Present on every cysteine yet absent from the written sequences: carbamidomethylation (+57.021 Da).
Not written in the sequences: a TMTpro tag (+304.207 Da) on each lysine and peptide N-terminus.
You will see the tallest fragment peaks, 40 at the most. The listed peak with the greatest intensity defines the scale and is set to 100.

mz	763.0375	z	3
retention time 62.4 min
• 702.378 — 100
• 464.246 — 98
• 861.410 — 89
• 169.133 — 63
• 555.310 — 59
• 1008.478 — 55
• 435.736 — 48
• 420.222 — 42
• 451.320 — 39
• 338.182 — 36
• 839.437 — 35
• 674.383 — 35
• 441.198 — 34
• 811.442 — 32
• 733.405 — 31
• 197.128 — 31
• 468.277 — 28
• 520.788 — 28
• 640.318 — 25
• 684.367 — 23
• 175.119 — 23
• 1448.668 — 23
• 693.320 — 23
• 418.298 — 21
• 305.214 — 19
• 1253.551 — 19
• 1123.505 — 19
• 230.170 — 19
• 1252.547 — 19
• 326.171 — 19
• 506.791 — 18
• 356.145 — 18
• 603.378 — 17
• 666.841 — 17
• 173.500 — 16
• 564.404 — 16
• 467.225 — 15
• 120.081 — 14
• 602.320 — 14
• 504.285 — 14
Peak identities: 120.081 is Imm-F, 169.133 is internal PV-CO, 175.119 is y1, 197.128 is internal PV, 305.214 is whole tag, 326.171 is internal PVE, 338.182 is y2, 356.145 is internal PEE, 420.222 is b4 2+, 441.198 is internal PVED, 467.225 is y3, 468.277 is b1, 555.310 is b2, 640.318 is b8 2+, 674.383 is a3, 684.367 is b3-H2O, 693.320 is y5, 702.378 is b3, 811.442 is a4, 839.437 is b4, 861.410 is y7, 1008.478 is y8, 1123.505 is y9, 1252.547 is y10, 1253.551 is y10 M+1, 1448.668 is y12
Plausible peptides:
#1 YSFHPVEDFPAPEEYR (prob. 0.99)
Mods: only the fixed ones | Formula: C101[13C]7H148N22[15N]2O31 | Precursor mass error: -0.5 ppm | Intensity explained: 69% | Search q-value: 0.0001 | Precursor neutral mass: 2286.091 Da | Residues whose order the peaks leave open: P5-V6, P10-A11, P12-E13

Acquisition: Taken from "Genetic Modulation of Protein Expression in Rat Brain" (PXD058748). Species: Rattus norvegicus. Recorded for this sample: material: whole brain. Digest: trypsin. Peptides were fragmented with HCD and the spectra were recorded on Orbitrap Fusion.